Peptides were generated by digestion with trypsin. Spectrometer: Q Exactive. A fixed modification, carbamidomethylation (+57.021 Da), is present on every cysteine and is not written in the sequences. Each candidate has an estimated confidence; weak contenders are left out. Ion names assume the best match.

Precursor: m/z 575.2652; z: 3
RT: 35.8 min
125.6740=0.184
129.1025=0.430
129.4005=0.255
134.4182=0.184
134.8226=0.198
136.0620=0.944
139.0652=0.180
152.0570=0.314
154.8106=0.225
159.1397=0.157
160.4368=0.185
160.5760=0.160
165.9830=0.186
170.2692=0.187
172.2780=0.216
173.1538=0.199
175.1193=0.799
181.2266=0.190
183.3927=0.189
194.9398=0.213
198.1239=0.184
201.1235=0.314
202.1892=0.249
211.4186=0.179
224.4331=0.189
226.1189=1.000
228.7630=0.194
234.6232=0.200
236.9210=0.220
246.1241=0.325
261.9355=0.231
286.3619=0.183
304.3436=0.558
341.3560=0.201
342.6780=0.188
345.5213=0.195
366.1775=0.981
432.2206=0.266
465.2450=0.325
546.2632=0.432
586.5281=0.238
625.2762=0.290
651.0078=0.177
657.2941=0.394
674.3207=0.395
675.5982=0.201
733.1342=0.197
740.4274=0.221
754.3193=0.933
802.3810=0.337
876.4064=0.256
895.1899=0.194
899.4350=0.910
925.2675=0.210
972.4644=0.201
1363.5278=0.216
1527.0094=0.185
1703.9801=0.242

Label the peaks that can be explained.
y1+ 175.1193; a2+ 201.1235; b3+ 366.1775; y3+ 432.2206; b4+ 465.2450; y4+ 546.2632; b5+ 625.2762; y5-NH3+ 657.2941; y5+ 674.3207; b6+ 754.3193; y6+ 802.3810; y7+ 899.4350

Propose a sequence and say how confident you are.
* DLHVCEAPQQNQER, 99%

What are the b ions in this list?
b3, b4, b5 and b6.

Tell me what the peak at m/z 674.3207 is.
Peak m/z 674.3207 -> y5+: the last 5 residues (QNQER), charge 1+.

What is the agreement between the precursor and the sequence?
Error in ppm: -0.4 (calculated m/z 575.2654).